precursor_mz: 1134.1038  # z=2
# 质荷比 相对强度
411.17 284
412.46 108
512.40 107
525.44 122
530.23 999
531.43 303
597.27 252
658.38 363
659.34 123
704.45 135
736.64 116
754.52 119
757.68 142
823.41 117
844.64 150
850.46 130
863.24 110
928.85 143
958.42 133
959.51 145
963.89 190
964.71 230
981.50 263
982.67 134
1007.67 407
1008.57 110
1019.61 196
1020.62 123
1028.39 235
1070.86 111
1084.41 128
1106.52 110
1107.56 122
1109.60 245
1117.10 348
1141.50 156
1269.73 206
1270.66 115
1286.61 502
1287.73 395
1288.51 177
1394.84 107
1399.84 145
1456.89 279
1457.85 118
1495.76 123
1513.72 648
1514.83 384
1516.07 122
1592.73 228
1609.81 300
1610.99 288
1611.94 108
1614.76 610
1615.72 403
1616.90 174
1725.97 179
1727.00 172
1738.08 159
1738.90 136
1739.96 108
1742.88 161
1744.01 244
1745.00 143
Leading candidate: VLQALQTGGLC(cam)PANWKPGQKT
Confidence in the match: confident, 99%
Modified residues: carbamidomethylation on C11; Elemental formula: C100H163N29O29S; Theoretical neutral mass: 2266.1892 Da; Error: +1.7 ppm; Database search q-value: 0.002; Neutral mass: 2266.193 Da; Order not shown by the fragments: V1-Q3, A4-L5, G8-L10, P12-A13, N14-W15, P17-T21
Labelled peaks: 530.23 y5; 1513.72 y14; 1614.76 y15; 1286.61 y11; 1615.72 y15 M+1; 1287.73 y11 M+1; 1514.83 y14 M+1; 658.38 y6; 1609.81 b15; 1610.99 b15 M+1; 981.50 b10; 1592.73 b15-NH3; 963.89 y18^2; 1742.88 y16; 1141.50 b11; 982.67 b10 M+1; 958.42 y8; 850.46 b9-H2O; 659.34 y6 M+1; 1495.76 y14-H2O; 525.44 b5; 754.52 b7

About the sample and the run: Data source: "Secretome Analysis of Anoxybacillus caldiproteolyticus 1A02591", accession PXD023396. Species: Thermaerobacillus caldiproteolyticus. Conditions of this sample: strain: 1A02591; material: culture supernatant (secretome); medium: casein medium (0.3% casein, 0.2% yeast extract, artificial seawater, pH 7.5); time: 12 h growth at 55°C; extract: TCA/acetone precipitated proteins, trypsin digest; genome: JAEILW000000000. Peptides were produced with trypsin as the protease. The instrument in this experiment was LTQ Orbitrap Elite; ions were fragmented by CID. MS2 resolution: low (0.5 m/z tolerance).